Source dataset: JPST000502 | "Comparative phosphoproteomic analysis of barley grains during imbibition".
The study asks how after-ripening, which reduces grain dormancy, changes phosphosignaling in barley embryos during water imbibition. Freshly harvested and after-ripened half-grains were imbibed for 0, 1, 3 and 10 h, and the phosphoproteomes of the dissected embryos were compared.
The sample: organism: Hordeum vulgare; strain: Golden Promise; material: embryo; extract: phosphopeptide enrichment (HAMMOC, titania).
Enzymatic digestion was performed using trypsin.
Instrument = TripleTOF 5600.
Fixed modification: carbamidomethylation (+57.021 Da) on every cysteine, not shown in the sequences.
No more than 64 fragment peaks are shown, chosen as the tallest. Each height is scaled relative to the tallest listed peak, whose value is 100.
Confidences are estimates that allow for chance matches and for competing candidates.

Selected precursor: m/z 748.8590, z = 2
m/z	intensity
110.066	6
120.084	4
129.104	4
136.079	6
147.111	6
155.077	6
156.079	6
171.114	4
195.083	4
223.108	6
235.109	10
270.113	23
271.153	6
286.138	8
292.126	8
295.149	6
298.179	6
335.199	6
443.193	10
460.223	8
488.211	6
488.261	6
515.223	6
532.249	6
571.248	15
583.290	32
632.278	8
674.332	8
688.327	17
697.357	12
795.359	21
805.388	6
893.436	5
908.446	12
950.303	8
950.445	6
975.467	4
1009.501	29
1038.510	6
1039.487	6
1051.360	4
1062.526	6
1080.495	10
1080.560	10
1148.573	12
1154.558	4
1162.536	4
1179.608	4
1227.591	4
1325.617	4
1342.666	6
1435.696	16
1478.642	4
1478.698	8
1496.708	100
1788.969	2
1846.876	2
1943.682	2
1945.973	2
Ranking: {"GPDFATICNSVTSK": "90%"}
Modified residues: only the fixed ones
Chemical formula: C63H101N17O23S
Cleavages seen: 6 of 13
Order not fixed by the main ion series: G1-D3, F4-A5, C8-V11, T12-S13
Fragment annotation: y1 (147.11); y3 (335.20); y7 (795.36); y8 (908.45); y9 (1009.50); y11 (1227.59); b3 (270.11); b5 (488.21); b11 (1162.54); y10-H2O (1062.53); y10-NH3^2 (532.25); y12-NH3 (1325.62); b6-H2O (571.25)